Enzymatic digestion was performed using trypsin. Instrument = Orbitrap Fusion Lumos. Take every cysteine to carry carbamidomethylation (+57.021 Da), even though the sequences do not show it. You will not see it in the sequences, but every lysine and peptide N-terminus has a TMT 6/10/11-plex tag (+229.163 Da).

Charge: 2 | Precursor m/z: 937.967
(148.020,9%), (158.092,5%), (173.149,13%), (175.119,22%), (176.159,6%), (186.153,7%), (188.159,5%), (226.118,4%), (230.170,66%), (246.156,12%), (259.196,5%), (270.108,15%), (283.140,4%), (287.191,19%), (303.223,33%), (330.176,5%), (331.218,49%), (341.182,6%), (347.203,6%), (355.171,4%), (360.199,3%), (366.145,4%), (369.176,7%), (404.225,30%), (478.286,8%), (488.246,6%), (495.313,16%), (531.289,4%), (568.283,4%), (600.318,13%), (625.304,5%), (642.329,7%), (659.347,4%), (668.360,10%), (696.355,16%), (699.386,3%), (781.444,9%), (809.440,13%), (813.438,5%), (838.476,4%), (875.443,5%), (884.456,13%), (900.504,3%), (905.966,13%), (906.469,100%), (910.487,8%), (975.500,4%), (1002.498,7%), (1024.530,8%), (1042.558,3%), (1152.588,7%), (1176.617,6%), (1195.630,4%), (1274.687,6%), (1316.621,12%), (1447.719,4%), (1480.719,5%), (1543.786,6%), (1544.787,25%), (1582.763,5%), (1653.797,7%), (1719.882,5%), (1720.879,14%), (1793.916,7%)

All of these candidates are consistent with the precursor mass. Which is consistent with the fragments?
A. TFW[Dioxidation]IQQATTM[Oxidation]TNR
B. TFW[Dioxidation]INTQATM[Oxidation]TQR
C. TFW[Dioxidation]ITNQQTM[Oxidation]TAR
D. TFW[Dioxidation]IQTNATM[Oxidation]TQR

Pick C, TFW[Dioxidation]ITNQQTM[Oxidation]TAR.

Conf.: 0.90
Interpreted peaks: 230.170 (tag ion), 331.218 (b1), 303.223 (a1), 175.119 (y1), 696.355 (b3), 905.966 (p-CH4SO++), 809.440 (b4), 246.156 (y2), 668.360 (a3), 781.444 (a4), 478.286 (b2), 1024.530 (b6), 910.487 (b5), 1002.498 (y9-CH4SO), 1152.588 (b7), 347.203 (y3), 158.092 (y1-NH3), 1480.719 (y12-CH4SO), 330.176 (y3-NH3), 659.347 (y6-CH4SO), 531.289 (y5-CH4SO)